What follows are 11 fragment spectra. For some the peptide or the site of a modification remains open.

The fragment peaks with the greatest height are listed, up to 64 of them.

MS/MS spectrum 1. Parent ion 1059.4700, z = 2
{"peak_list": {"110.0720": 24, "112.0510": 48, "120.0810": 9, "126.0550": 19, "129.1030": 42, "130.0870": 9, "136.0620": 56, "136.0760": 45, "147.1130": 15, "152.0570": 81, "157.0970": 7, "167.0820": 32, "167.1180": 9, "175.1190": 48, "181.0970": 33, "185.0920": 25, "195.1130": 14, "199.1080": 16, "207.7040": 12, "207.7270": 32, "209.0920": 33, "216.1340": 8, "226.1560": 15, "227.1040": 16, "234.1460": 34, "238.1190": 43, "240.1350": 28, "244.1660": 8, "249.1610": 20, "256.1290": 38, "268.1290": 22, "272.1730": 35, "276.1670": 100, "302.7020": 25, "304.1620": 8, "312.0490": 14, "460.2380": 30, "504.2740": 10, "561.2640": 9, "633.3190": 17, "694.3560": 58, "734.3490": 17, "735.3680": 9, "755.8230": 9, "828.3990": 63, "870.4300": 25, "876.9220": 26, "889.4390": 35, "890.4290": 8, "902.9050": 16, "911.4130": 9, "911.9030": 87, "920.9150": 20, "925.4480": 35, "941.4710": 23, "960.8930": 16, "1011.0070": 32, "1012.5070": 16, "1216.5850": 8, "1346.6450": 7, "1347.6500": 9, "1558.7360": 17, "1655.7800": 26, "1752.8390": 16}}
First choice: S[Phospho]TPPPPDSATAQEVVQEER
Confidence: more likely than not, 70%
Competing matches: ST[Phospho]PPPPDSATAQEVVQEER [less likely, 20%]
The site of the modification is ambiguous.
Protein match: WW domain-containing protein (NCU00060, U9W355)
Identified fragments (best match): y1 = 175.1190; b3-H3PO4 = 268.1290; y2 = 304.1620; y4 = 561.2640; y15^2 = 828.3990; y7-H2O = 870.4300; y16^2 = 876.9220; y17^2 = 925.4480; y12 = 1346.6450; y12+i = 1347.6500; y14 = 1558.7360; y15 = 1655.7800; y16 = 1752.8390

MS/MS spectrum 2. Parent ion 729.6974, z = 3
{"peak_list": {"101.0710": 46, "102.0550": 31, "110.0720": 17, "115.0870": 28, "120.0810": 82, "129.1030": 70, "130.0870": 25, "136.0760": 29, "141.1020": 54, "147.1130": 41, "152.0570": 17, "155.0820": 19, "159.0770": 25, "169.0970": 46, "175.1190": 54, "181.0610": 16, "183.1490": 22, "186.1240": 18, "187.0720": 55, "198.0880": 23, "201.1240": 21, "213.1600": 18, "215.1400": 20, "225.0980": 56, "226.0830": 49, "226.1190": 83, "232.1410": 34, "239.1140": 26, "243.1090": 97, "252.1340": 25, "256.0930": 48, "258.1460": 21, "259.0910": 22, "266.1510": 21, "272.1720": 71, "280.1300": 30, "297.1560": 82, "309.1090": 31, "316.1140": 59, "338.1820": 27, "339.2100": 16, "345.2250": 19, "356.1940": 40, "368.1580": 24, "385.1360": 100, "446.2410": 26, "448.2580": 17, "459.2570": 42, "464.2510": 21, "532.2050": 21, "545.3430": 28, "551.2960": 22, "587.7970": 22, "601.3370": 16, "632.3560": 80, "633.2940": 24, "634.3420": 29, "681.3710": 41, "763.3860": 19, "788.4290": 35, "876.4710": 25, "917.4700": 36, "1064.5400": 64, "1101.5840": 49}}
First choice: THEPPAPTPPLAS[Phospho]PLAAPQSK
Confidence: about even, 55%
Competing matches: THEPPAPT[Phospho]PPLASPLAAPQSK [less likely, 30%]
The site of the modification is ambiguous.
Protein match: DH domain-containing protein (NCU10282, A7UW66)
Identified fragments (best match): immonium Q = 101.0710; immonium E = 102.0550; immonium H = 110.0720; y1-H2O = 129.1030; y1-NH3 = 130.0870; y1 = 147.1130; b2 = 239.1140; b3 = 368.1580; y4 = 459.2570; y6 = 601.3370; b6 = 633.2940

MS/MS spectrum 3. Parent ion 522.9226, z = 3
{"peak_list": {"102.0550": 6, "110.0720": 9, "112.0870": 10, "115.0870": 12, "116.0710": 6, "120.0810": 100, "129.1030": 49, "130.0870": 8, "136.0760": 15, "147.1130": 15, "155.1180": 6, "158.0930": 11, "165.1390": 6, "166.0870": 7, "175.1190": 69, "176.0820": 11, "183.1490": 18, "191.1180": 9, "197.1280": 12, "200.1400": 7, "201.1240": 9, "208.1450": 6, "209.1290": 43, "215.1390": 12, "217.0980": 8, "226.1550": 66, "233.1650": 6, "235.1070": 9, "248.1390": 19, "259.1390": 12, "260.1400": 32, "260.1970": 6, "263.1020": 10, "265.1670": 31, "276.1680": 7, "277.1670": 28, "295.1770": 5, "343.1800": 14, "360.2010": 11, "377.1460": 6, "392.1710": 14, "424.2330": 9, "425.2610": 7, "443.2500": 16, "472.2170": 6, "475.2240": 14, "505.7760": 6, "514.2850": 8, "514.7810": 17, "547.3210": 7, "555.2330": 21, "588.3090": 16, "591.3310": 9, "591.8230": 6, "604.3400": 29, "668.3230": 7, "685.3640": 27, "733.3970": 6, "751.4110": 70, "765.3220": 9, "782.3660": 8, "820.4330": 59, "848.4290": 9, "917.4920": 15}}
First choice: KSS[Phospho]GELTVPLDNAR
Confidence: about even, 40%
Competing matches: KS[Phospho]SGELTVPLDNAR [less likely, 35%]; KSSGELT[Phospho]VPLDNAR [less likely, 25%]
The site of the modification is ambiguous.
Protein match: Dimethylaniline monooxygenase (NCU10387, A7UX00)
Identified fragments (best match): immonium E = 102.0550; immonium R-NH3 = 112.0870; y1-NH3 = 158.0930; y1 = 175.1190; y6^2 = 343.1800; y3 = 360.2010; b7^2 = 392.1710; y8^2 = 443.2500; y4 = 475.2240; y5 = 588.3090; y6-NH3 = 668.3230; y6 = 685.3640; b7-H2O = 765.3220

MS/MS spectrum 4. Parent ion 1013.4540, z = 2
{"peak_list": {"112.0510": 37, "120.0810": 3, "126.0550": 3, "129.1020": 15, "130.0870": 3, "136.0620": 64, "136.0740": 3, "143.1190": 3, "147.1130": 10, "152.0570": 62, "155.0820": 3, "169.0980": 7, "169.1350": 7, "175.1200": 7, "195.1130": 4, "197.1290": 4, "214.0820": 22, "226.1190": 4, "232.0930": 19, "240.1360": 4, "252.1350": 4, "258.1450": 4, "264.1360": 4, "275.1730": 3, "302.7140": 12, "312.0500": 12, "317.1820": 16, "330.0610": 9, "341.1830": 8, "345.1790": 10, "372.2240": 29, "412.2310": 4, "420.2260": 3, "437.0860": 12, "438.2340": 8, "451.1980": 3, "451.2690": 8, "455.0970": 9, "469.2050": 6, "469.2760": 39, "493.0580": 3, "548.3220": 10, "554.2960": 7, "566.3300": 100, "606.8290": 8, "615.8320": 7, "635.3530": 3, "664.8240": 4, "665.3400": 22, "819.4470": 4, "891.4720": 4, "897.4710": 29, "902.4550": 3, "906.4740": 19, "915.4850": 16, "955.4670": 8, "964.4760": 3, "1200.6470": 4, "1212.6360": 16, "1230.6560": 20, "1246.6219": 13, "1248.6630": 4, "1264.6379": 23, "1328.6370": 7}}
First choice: SSGLSS[Phospho]VPASRPSS[Phospho]PPPGAK
Confidence: about even, 45%
Competing matches: SSGLS[Phospho]SVPASRPSS[Phospho]PPPGAK [about even, 40%]; SSGLSS[Phospho]VPASRPS[Phospho]SPPPGAK [less likely, 5%]
The site of the modification is ambiguous.
Protein match: Nitrogen catabolic enzyme regulatory protein (nit-2, P19212)
Identified fragments (best match): y1-H2O = 129.1020; y1-NH3 = 130.0870; y1 = 147.1130; b3-H2O = 214.0820; PGA internal = 226.1190; b3 = 232.0930; PPG internal = 252.1350; y3-NH3 = 258.1450; y3 = 275.1730; a4 = 317.1820; b4 = 345.1790; y4 = 372.2240; PASR internal = 412.2310; PPPGA internal = 420.2260; y5 = 469.2760; y6 = 566.3300; y13-H3PO4^2 = 615.8320; y7-H3PO4 = 635.3530; y13^2 = 664.8240; precursor-H3PO4^2 = 964.4760; y13-H3PO4 = 1230.6560; y13 = 1328.6370

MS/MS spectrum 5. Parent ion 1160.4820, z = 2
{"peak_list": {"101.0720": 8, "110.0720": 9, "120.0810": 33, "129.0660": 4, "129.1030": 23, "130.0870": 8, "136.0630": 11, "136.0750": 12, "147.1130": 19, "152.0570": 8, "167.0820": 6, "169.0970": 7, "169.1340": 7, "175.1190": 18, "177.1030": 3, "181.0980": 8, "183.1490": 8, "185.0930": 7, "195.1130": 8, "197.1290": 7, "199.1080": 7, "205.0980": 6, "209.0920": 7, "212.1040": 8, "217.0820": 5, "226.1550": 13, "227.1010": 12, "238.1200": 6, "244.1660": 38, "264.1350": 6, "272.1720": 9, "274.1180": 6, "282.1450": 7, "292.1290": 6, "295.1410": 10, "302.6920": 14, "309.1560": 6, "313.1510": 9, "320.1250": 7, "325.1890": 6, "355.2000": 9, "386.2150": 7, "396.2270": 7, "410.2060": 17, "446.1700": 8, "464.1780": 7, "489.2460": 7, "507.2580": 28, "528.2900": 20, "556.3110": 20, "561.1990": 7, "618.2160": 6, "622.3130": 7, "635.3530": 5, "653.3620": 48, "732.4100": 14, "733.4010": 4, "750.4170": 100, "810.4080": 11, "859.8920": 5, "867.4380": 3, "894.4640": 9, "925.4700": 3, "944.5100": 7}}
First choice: SGFGDDGFGSGS[Phospho]QFGSPPPSQPK
Confidence: about even, 45%
Competing matches: SGFGDDGFGSGSQFGS[Phospho]PPPSQPK [less likely, 30%]; SGFGDDGFGS[Phospho]GSQFGSPPPSQPK [less likely, 15%]
The site of the modification is ambiguous.
Protein match: EF hand domain-containing protein (NCU09469, Q7SC12)
Identified fragments (best match): immonium Q = 101.0720; immonium F = 120.0810; y1-H2O = 129.1030; y1-NH3 = 130.0870; y1 = 147.1130; SP-H2O internal = 167.0820; GF-CO internal = 177.1030; SP internal = 185.0930; PP internal = 195.1130; GF internal = 205.0980; y2-H2O = 226.1550; y2 = 244.1660; a3 = 264.1350; b3-H2O = 274.1180; SPP internal = 282.1450; b3 = 292.1290; PSQ-H2O internal = 295.1410; PSQ internal = 313.1510; FGD internal = 320.1250; y3-NH3 = 355.2000; PPSQ internal = 410.2060; b5-H2O = 446.1700; b5 = 464.1780; PPPSQ internal = 507.2580; y5 = 556.3110; b6-H2O = 561.1990; b7-H2O = 618.2160; y6-H2O = 635.3530; y6 = 653.3620; y7-H2O = 732.4100; y7 = 750.4170; y9 = 894.4640

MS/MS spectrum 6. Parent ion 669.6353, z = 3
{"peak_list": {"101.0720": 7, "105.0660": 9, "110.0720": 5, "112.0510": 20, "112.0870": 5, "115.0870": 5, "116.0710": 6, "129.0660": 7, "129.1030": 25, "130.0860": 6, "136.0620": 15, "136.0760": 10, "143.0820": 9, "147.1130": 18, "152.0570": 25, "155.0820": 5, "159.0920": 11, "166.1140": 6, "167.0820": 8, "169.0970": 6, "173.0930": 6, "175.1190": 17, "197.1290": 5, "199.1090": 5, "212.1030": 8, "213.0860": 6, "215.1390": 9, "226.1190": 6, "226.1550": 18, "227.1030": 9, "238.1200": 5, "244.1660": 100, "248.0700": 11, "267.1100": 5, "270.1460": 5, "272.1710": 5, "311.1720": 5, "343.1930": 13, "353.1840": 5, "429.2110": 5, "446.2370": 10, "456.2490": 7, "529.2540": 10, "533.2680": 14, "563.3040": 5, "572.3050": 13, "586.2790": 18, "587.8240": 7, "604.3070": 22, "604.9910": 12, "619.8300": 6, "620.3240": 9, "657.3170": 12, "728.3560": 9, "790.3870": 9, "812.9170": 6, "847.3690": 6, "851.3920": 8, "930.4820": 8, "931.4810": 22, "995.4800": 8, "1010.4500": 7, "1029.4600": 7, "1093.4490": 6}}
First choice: AGSS[Phospho]PARPNGNQWASPSSR
Confidence: more likely than not, 70%
Competing matches: AGS[Phospho]SPARPNGNQWASPSSR [less likely, 20%]
The site of the modification is ambiguous.
Protein match: mRNA export factor GLE1 (gle-1, Q1K841)
Identified fragments (best match): a2 = 101.0720; immonium R-NH3 = 112.0870; b2 = 129.0660; immonium W = 159.0920; y1 = 175.1190; y4-NH3 = 429.2110; y4 = 446.2370; y5 = 533.2680; y6 = 604.3070; y7 = 790.3870

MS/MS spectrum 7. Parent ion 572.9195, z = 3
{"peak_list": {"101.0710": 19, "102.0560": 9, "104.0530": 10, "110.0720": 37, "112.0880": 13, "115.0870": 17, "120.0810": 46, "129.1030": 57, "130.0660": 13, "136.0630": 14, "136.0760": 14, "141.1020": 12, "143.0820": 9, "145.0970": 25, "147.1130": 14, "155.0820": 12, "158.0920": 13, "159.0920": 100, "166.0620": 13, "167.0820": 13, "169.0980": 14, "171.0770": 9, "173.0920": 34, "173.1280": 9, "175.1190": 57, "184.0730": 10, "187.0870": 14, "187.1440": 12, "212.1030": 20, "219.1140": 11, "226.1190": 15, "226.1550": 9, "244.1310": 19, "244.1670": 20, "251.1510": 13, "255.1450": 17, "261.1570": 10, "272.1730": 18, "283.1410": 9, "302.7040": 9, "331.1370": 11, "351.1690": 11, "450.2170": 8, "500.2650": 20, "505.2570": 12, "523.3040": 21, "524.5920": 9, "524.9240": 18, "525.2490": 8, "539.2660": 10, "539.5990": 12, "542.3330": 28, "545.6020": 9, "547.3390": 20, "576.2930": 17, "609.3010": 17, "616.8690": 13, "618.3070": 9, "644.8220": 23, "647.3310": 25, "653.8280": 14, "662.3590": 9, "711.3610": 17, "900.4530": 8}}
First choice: SGWAS[Phospho]GHRSPNPMPR
Confidence: about even, 50%
Competing matches: SGWASGHRS[Phospho]PNPMPR [less likely, 35%]; S[Phospho]GWASGHRSPNPMPR [less likely, 5%]
The site of the modification is ambiguous.
Protein match: Sodium/hydrogen exchanger (NCU00453, Q7RXZ1)
Identified fragments (best match): immonium M = 104.0530; immonium H = 110.0720; immonium R-NH3 = 112.0880; y1-NH3 = 158.0920; immonium W = 159.0920; y1 = 175.1190; y2-NH3 = 255.1450; y2 = 272.1730; b3 = 331.1370; y4 = 500.2650; y11-H3PO4^2 = 609.3010; y12-H3PO4^2 = 644.8220; y6 = 711.3610

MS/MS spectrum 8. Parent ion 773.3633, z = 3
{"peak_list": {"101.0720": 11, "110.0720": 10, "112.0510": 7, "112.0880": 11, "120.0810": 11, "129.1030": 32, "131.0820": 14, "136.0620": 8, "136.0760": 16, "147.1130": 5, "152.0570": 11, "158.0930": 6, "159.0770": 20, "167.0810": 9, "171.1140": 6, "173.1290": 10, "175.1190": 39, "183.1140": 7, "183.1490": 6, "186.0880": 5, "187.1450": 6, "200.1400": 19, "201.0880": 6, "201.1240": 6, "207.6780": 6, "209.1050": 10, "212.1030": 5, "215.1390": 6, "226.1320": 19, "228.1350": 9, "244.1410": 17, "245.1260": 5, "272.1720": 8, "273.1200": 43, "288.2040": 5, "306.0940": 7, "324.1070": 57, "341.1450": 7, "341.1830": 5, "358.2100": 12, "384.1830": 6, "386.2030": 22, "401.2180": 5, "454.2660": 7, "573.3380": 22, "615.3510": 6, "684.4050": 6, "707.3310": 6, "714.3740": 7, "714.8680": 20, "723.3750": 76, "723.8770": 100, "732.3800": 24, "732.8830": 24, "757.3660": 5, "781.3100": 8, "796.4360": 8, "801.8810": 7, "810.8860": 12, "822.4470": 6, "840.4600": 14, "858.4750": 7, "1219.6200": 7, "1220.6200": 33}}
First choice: SANLITPQDSSHEPTS[Phospho]PTSLR
Confidence: about even, 40%
Competing matches: SANLITPQDSS[Phospho]HEPTSPTSLR [less likely, 15%]; SANLIT[Phospho]PQDSSHEPTSPTSLR [less likely, 15%]; SANLITPQDS[Phospho]SHEPTSPTSLR [less likely, 10%]
The site of the modification is ambiguous.
Identified fragments (best match): immonium Q = 101.0720; immonium H = 110.0720; immonium R-NH3 = 112.0880; a2 = 131.0820; y1-NH3 = 158.0930; b2 = 159.0770; y1 = 175.1190; a3 = 245.1260; b3 = 273.1200; y2 = 288.2040; PQD internal = 341.1450; y3-NH3 = 358.2100; b4 = 386.2030; y5 = 573.3380; y15-H3PO4^2 = 810.8860; y8-H3PO4 = 840.4600

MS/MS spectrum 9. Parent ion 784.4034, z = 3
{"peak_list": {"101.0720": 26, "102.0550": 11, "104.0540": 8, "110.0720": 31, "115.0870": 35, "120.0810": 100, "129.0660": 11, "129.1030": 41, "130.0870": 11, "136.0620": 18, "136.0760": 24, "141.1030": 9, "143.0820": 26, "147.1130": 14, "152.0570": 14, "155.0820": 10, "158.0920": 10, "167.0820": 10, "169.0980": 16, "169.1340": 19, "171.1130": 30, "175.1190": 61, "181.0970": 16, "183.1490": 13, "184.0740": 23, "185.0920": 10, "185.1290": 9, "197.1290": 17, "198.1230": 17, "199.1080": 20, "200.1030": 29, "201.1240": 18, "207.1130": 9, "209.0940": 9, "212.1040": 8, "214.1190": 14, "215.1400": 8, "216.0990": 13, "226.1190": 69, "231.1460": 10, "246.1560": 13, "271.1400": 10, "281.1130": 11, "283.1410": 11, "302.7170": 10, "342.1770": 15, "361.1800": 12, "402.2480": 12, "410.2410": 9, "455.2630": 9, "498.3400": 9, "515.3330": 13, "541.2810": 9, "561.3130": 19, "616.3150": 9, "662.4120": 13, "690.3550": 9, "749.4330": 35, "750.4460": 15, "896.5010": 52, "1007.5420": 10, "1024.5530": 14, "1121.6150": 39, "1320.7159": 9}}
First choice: AAAQLSSQSSTPTPQFSFIQVR
Confidence: almost certain, 99%
Competing matches: none close
Calculated monoisotopic mass: 2350.1917 Da | Explained intensity: 41% | Protein match: glutaminase (pdx-2, Q1K8F5) | Order not shown by the fragments: S6-T13, S17-F18, Q20-V21
Identified fragments: immonium Q = 101.0720; a2 = 115.0870; immonium F = 120.0810; b2 = 143.0820; y1-NH3 = 158.0920; y1 = 175.1190; b3 = 214.1190; AAQ internal = 271.1400; b4 = 342.1770; y3 = 402.2480; b5 = 455.2630; y4 = 515.3330; y9^2 = 561.3130; y6 = 749.4330; y7 = 896.5010; y8-NH3 = 1007.5420; y8 = 1024.5530; y9 = 1121.6150

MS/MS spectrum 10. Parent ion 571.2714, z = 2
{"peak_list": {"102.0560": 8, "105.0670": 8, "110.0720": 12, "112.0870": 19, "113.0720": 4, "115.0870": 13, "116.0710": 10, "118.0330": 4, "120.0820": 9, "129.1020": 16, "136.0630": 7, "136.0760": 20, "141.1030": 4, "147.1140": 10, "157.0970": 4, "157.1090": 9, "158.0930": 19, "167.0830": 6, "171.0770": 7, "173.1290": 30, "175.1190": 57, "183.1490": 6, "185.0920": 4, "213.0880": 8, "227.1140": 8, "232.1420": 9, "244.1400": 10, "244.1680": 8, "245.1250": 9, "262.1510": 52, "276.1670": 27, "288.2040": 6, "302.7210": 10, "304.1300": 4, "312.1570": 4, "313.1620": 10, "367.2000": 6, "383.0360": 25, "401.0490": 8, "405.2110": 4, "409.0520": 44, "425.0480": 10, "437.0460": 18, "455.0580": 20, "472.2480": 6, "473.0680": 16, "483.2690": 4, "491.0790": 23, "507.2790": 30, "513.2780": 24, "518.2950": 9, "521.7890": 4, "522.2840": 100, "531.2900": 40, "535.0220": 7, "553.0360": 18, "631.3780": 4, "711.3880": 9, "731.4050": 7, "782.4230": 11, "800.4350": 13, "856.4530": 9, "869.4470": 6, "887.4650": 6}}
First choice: RSS[Phospho]LGLGESR
Confidence: almost certain, 98%
Competing matches: none close
Calculated monoisotopic mass: 1140.5289 Da | Explained intensity: 37% | Protein match: MYND-type domain-containing protein (NCU06908, Q7S3E5) | Order not shown by the fragments: R1-S2, L4-E8
Identified fragments: immonium E = 102.0560; immonium R-NH3 = 112.0870; y1-H2O = 157.1090; y1-NH3 = 158.0930; y1 = 175.1190; b2-NH3 = 227.1140; b2 = 244.1400; y2-NH3 = 245.1250; y2 = 262.1510; b3-H3PO4 = 313.1620; b5-H3PO4 = 483.2690; precursor-H3PO4^2 = 522.2840; y7 = 731.4050; b8-H3PO4 = 782.4230; y8-H3PO4 = 800.4350; b9-H3PO4 = 869.4470; y9-H3PO4 = 887.4650

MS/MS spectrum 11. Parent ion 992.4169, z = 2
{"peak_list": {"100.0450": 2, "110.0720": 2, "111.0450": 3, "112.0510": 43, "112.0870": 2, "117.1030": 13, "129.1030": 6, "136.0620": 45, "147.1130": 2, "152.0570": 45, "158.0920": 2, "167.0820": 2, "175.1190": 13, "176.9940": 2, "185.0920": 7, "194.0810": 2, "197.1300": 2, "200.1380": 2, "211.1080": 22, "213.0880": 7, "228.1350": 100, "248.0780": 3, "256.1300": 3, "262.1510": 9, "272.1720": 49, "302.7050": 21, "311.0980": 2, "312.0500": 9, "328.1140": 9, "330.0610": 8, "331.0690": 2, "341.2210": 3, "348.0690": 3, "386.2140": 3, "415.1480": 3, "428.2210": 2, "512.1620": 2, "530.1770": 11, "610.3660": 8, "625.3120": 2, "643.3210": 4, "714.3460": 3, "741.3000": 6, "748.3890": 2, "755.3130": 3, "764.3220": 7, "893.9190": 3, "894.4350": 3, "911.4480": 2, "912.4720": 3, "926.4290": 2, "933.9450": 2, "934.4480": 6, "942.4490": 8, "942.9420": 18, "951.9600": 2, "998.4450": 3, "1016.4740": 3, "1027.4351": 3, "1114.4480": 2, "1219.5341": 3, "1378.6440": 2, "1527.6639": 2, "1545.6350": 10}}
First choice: VQIPDDSDSGSAAGSASS[Phospho]PR
Confidence: more likely than not, 80%
Competing matches: VQIPDDSDSGSAAGSAS[Phospho]SPR [less likely, 5%]
The site of the modification is ambiguous.
Protein match: MADS-box MEF2 type transcription factor MIG1 (NCU02558, Q7SHQ7)
Identified fragments (best match): immonium R-NH3 = 112.0870; y1-NH3 = 158.0920; y1 = 175.1190; a2 = 200.1380; b2-NH3 = 211.1080; b2 = 228.1350; y2 = 272.1720; PDD internal = 328.1140; b3 = 341.2210; PDDS internal = 415.1480; y4-H3PO4 = 428.2210; PDDSD internal = 530.1770; y7-H3PO4 = 643.3210; y8-H3PO4 = 714.3460; y7 = 741.3000; y12-H3PO4 = 1016.4740; y11 = 1027.4351; y12 = 1114.4480; b17-H2O = 1527.6639; y17-H3PO4 = 1545.6350

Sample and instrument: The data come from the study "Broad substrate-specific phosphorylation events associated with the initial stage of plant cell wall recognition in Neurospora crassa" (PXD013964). Sample species: Neurospora crassa. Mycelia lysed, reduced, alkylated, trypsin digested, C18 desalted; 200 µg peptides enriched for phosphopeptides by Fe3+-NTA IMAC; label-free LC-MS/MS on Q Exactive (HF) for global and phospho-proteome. Proteolytic enzyme: trypsin.